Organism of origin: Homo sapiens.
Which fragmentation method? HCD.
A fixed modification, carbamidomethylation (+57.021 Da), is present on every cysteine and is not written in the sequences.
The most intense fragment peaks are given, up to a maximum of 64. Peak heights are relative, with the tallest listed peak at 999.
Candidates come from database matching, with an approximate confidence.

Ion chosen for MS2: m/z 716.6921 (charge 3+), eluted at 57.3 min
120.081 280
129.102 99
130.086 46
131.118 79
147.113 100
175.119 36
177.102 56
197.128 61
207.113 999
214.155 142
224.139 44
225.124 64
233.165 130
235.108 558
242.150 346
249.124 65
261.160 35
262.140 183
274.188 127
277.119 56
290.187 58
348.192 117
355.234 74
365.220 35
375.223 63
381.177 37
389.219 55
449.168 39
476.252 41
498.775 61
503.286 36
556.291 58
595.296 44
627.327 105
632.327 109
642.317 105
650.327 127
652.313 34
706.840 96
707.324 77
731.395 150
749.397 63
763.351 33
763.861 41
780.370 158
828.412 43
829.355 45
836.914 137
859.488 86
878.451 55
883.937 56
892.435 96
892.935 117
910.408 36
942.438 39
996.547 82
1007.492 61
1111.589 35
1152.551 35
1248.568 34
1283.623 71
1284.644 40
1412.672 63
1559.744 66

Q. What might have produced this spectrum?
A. SFLQLFEGDDHKVEQLDK
Certainty: high, 99%

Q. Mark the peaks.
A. {"y1+ +K": 147.113, "y2+ +D": 262.140, "y3+ +L": 375.223, "y4+ +Q": 503.286, "y5+ +E": 632.327, "y6+ +V": 731.395, "y7+ +K": 859.488, "y8+ +H": 996.547, "y8++": 498.775, "y9++ +D": 556.291, "y11+ +GD": 1283.623, "y11++": 642.317, "y12+ +E": 1412.672, "y12++": 706.840, "y13+ +F": 1559.744, "y13++": 780.370, "y14++ +L": 836.914, "b2+ +SF": 235.108, "b3+ +L": 348.192, "b4+ +Q": 476.252, "y1-H2O+": 129.102, "y1-NH3+": 130.086, "y15-NH3++": 892.435, "a2+": 207.113, "int. LQ-CO": 214.155, "int. FL-CO": 233.165, "int. LQ": 242.150, "int. FE-CO": 249.124, "int. FL": 261.160, "int. FE": 277.119, "int. LQL": 355.234, "int. FLQ": 389.219, "int. FEGD": 449.168, "imm. F": 120.081, "y15-NH3++ 13C": 892.935}

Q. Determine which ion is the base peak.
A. You are looking at a2+ at m/z 207.113, which corresponds to the first 2 residues (SF), charge 1+, minus CO.

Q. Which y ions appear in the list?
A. y1, y2, y3, y4, y5, y6, y7, y8, y9, y11, y12, y13 and y14.

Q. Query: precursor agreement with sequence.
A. The mass error is +0.5 ppm, as the calculated m/z is 716.6918.

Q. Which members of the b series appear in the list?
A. b2, b3 and b4.